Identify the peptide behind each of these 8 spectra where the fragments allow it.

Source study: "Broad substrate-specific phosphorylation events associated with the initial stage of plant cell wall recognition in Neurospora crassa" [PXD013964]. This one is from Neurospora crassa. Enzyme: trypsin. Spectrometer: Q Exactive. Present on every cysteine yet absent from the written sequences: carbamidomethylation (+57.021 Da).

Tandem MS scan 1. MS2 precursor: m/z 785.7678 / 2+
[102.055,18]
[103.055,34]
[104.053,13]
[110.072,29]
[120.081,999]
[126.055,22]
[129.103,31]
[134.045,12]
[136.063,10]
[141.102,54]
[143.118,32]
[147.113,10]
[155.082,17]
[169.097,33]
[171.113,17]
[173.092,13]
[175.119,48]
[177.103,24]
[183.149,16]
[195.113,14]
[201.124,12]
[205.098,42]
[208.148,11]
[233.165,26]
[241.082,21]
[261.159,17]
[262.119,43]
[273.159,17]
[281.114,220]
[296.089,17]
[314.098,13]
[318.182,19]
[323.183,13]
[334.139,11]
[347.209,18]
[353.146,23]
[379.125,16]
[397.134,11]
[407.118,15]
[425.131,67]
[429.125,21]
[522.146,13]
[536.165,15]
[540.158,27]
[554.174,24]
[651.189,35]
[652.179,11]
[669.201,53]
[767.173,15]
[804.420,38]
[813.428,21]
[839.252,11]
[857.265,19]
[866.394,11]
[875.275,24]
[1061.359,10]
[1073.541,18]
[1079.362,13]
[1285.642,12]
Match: EES(ph)DEDMGFGLFD [probable]
Molecular formula: C63H88N13O30PS; Order not fixed by the main ion series: E1-L11
Interpreted peaks: 134.045 y1+ +D | 281.114 y2+ +F | 241.082 b2-H2O+ | 767.173 b6-H2O+ | 875.275 b8-H3PO4+ | 1079.362 b10-H3PO4+ | 102.055 a1+ | 143.118 int. GL-CO | 171.113 int. GL | 177.103 int. GF-CO | 205.098 int. GF | 233.165 int. LF-CO | 261.159 int. LF | 262.119 int. GFG | 318.182 int. FGL | 104.053 imm. M | 120.081 imm. F

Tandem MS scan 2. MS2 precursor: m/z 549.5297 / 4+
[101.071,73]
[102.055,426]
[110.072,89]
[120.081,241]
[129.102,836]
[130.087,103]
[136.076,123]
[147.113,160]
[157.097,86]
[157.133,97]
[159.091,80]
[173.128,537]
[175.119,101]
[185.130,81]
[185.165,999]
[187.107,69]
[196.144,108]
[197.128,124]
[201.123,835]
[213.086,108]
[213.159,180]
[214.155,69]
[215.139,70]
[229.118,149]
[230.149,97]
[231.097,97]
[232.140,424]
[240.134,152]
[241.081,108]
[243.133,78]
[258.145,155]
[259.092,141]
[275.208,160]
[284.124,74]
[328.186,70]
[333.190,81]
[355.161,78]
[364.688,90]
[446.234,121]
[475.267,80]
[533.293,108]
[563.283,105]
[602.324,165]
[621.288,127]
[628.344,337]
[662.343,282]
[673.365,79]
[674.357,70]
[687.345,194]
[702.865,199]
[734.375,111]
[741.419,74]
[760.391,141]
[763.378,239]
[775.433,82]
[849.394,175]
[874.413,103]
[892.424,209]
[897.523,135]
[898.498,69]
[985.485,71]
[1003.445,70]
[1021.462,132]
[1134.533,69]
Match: LVDITKDFELEETEEEKK [secure]
Molecular formula: C96H155N21O37; Order not fixed by the main ion series: L1-V2, I4-E9
Interpreted peaks: 147.113 y1+ +K | 275.208 y2+ +K | 533.293 y4+ +EE | 662.343 y5+ +E | 763.378 y6+ +T | 892.424 y7+ +E | 1021.462 y8+ +E | 1134.533 y9+ +L | 213.159 b2+ +LV | 328.186 b3+ +D | 129.102 y1-H2O+ | 130.087 y1-NH3+ | 258.145 y4-H2O++ | 874.413 y7-H2O+ | 1003.445 y8-H2O+ | 185.165 a2+ | 102.055 imm. E | 120.081 imm. F

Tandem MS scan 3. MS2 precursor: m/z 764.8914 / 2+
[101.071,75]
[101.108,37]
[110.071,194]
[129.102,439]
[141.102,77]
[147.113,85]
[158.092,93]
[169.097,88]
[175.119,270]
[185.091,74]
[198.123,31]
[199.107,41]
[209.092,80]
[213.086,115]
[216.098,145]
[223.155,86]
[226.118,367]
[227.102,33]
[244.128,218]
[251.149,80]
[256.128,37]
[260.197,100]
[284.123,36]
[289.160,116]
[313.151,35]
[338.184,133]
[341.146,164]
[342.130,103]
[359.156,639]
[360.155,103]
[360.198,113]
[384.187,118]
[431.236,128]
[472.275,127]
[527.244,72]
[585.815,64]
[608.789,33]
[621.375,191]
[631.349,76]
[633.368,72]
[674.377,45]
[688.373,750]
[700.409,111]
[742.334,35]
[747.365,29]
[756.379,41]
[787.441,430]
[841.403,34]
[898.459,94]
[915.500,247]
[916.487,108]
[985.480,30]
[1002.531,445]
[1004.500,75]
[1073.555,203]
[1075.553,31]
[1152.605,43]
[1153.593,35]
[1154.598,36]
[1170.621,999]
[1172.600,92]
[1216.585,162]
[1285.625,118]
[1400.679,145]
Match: KDDPASQVGSIAAGGR [secure]
Molecular formula: C62H105N21O24; Order not fixed by the main ion series: S10-I11
Interpreted peaks: 175.119 y1+ +R | 289.160 y3+ +GG | 360.198 y4+ +A | 431.236 y5+ +A | 631.349 y7+ +SI | 688.373 y8+ +G | 787.441 y9+ +V | 915.500 y10+ +Q | 1002.531 y11+ +S | 1073.555 y12+ +A | 1170.621 y13+ +P | 585.815 y13++ | 1400.679 y15+ +DD | 244.128 b2+ +KD | 359.156 b3+ +D | 527.244 b5+ +PA | 742.334 b7+ +SQ | 841.403 b8+ +V | 158.092 y1-NH3+ | 1152.605 y13-H2O+ | 1153.593 y13-NH3+ | 226.118 b2-H2O+ | 227.102 b2-NH3+ | 341.146 b3-H2O+ | 342.130 b3-NH3+ | 101.108 a1+ | 756.379 precursor-NH3++ | 141.102 int. PA-CO | 169.097 int. PA | 185.091 int. DP-CO | 213.086 int. DP | 216.098 int. SQ | 256.128 int. PAS | 284.123 int. DPA | 384.187 int. PASQ | 101.071 imm. Q | 1154.598 y13-NH3+ iso1

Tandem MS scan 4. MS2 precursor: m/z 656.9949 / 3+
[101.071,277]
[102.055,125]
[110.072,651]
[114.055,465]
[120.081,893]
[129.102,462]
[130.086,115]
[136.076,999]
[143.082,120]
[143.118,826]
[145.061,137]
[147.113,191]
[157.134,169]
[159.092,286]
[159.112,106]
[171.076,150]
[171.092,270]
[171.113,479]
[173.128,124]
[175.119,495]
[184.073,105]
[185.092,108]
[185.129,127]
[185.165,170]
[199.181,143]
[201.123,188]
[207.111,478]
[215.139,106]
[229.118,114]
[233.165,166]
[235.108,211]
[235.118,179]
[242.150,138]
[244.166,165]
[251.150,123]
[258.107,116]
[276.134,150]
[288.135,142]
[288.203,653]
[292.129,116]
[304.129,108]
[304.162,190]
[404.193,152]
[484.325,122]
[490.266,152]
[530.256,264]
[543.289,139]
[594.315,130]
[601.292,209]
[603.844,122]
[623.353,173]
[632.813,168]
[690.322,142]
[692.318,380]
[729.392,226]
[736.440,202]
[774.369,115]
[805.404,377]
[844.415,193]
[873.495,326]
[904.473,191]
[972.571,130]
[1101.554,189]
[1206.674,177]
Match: FQQIGEAYQVLSDSDLR [secure]
Molecular formula: C86H133N23O30; Order not fixed by the main ion series: F1-Q2, I4-Q9, S12-D13, S14-D15
Interpreted peaks: 175.119 y1+ +R | 288.203 y2+ +L | 490.266 y4+ +SD | 692.318 y6+ +SD | 805.404 y7+ +L | 904.473 y8+ +V | 276.134 b2+ +FQ | 404.193 b3+ +Q | 258.107 int. GEA | 101.071 imm. Q | 102.055 imm. E | 120.081 imm. F | 136.076 imm. Y

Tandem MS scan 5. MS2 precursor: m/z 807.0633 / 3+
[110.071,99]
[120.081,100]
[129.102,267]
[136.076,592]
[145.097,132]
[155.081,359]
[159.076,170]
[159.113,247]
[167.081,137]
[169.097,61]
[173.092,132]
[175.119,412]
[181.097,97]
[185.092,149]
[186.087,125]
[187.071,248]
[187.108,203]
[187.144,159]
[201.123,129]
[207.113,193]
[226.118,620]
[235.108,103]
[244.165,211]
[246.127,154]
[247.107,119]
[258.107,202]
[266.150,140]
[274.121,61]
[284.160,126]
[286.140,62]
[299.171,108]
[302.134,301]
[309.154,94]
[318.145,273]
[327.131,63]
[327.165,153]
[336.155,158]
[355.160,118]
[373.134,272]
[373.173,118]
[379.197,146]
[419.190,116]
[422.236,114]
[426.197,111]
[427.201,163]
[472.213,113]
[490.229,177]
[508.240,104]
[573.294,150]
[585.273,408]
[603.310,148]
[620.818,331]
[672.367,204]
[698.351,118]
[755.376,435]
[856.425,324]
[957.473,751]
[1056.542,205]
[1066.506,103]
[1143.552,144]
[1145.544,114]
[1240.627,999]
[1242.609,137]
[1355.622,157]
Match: ATAYTISVDAADPSVTTGISAHDR [probable]
Molecular formula: C102H163N29O39; Order not fixed by the main ion series: A1-T2, A3-T5, I6-D12, P13-S14, S20-A21, H22-D23
Interpreted peaks: 175.119 y1+ +R | 427.201 y3+ +HD | 585.273 y5+ +SA | 698.351 y6+ +I | 755.376 y7+ +G | 856.425 y8+ +T | 957.473 y9+ +T | 1056.542 y10+ +V | 1240.627 y12+ +PS | 620.818 y12++ | 173.092 b2+ +AT | 508.240 b5+ +AYT | 155.081 b2-H2O+ | 226.118 b3-H2O+ | 490.229 b5-H2O+ | 603.310 b6-H2O+ | 145.097 a2+ | 159.076 int. TG | 159.113 int. SV-CO | 167.081 int. PS-H2O | 169.097 int. SV-H2O | 185.092 int. PS | 187.071 int. DA | 187.108 int. SV | 201.123 int. IS | 207.113 int. AY-CO | 235.108 int. AY | 258.107 int. DAA | 266.150 int. PSV-H2O | 284.160 int. PSV | 286.140 int. VDA | 302.134 int. SVD | 318.145 int. TAY-H2O | 336.155 int. TAY | 355.160 int. AADP | 373.134 int. DAAD | 373.173 int. SVDA | 110.071 imm. H | 136.076 imm. Y

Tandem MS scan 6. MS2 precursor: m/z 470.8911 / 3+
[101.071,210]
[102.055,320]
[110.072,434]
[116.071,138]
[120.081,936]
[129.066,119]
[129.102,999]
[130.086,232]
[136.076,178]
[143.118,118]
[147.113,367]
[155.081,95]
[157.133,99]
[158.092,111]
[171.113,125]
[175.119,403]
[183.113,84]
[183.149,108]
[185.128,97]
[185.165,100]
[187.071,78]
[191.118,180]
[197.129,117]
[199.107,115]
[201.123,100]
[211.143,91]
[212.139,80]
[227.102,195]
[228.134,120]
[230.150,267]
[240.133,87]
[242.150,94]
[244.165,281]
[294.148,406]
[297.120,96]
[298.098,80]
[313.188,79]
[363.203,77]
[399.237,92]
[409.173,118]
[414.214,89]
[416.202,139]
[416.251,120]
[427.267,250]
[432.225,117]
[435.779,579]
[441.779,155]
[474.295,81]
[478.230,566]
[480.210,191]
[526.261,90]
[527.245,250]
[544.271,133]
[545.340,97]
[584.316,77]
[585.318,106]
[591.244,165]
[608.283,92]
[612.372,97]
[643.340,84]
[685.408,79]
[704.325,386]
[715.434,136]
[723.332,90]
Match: KFSDPEVQADM(ox)K [secure]
Molecular formula: C60H95N15O22S; Order not fixed by the main ion series: K1-S3, P5-E6, V7-Q8
Interpreted peaks: 147.113 y1+ +K | 294.148 y2+ +M(ox) | 409.173 y3+ +D | 480.210 y4+ +A | 363.203 b3+ +KFS | 478.230 b4+ +D | 704.325 b6+ +PE | 129.102 y1-H2O+ | 130.086 y1-NH3+ | 230.150 y2-CH4SO+ | 544.271 y5-CH4SO+ | 591.244 y5-NH3+ | 643.340 y6-CH4SO+ | 101.071 imm. Q | 102.055 imm. E | 120.081 imm. F

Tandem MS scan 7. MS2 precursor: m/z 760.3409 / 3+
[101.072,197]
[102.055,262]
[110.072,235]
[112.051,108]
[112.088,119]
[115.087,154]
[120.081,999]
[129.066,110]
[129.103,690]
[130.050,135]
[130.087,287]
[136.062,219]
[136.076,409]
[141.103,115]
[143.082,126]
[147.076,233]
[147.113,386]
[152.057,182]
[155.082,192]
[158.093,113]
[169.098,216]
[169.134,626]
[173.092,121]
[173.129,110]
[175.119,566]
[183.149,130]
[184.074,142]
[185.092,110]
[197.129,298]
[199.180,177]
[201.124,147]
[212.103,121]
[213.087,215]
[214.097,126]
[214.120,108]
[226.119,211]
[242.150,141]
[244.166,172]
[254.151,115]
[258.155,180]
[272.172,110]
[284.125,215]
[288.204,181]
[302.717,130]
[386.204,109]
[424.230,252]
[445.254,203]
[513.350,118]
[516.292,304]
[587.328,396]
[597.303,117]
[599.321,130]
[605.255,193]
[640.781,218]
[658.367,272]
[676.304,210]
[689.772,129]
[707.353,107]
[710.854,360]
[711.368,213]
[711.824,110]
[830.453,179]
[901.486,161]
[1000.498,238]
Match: S(ph)SADSVHREEEAAATAAAAAAGR [uncertain]; else SSADS(ph)VHREEEAAATAAAAAAGR [outside chance]; else SS(ph)ADSVHREEEAAATAAAAAAGR [outside chance]
The fragments leave the site open.
Interpreted peaks under the best match: 175.119 y1+ +R | 445.254 y5+ | 516.292 y6+ +A | 587.328 y7+ +A | 658.367 y8+ +A | 830.453 y10+ +AT | 901.486 y11+ +A | 689.772 b12++ | 158.093 y1-NH3+ | 640.781 b12-H3PO4++ | 676.304 b13-H3PO4++ | 711.824 b14-H3PO4++ | 214.120 int. AAA | 102.055 imm. E | 110.072 imm. H | 112.088 imm. R-NH3

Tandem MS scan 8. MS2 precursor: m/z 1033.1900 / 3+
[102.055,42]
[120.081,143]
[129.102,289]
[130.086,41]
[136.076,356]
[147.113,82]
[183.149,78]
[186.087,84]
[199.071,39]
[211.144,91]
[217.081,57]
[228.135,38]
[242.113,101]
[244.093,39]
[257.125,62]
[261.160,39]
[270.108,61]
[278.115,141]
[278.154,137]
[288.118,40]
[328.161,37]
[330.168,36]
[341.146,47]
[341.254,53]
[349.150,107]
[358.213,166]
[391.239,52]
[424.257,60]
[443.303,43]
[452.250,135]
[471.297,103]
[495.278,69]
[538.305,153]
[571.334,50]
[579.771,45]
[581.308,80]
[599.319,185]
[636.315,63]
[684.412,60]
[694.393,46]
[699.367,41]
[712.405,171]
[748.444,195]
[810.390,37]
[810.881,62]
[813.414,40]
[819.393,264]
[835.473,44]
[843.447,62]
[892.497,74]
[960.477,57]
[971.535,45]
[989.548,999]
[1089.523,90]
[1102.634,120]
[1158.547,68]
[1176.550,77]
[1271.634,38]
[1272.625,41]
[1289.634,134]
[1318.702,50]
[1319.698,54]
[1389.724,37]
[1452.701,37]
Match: KVLNEDNFESLYNAAASEIPGSPIFIMK [secure]
Molecular formula: C140H217N33O44S; Order not fixed by the main ion series: K1-L3, N4-D6, N13-A14, S17-E18, P23-I24
Interpreted peaks: 147.113 y1+ +K | 278.154 y2+ +M | 391.239 y3+ +I | 538.305 y4+ +F | 748.444 y6+ +PI | 835.473 y7+ +S | 892.497 y8+ +G | 989.548 y9+ +P | 495.278 y9++ | 1102.634 y10+ +I | 1318.702 y12+ +SE | 341.254 b3+ +KVL | 699.367 b6+ +NED | 813.414 b7+ +N | 960.477 b8+ +F | 1089.523 b9+ +E | 1176.550 b10+ +S | 1289.634 b11+ +L | 1452.701 b12+ +Y | 819.393 b14++ +NA | 129.102 y1-H2O+ | 130.086 y1-NH3+ | 971.535 y9-H2O+ | 211.144 b2-NH3+ | 1158.547 b10-H2O+ | 579.771 b10-H2O++ | 1271.634 b11-H2O+ | 636.315 b11-H2O++ | 810.390 b14-H2O++ | 810.881 b14-NH3++ | 186.087 int. NA | 199.071 int. ES-H2O | 217.081 int. ES | 228.135 int. LN | 242.113 int. PGS | 244.093 int. NE | 257.125 int. NAA | 261.160 int. IF | 270.108 int. ASE-H2O | 278.115 int. YN | 288.118 int. ASE | 328.161 int. NAAA | 330.168 int. ESL | 349.150 int. YNA | 358.213 int. PIF | 452.250 int. PGSPI | 471.297 int. PIFI | 599.319 int. PGSPIF | 102.055 imm. E | 120.081 imm. F | 136.076 imm. Y | 1319.698 y12+ iso1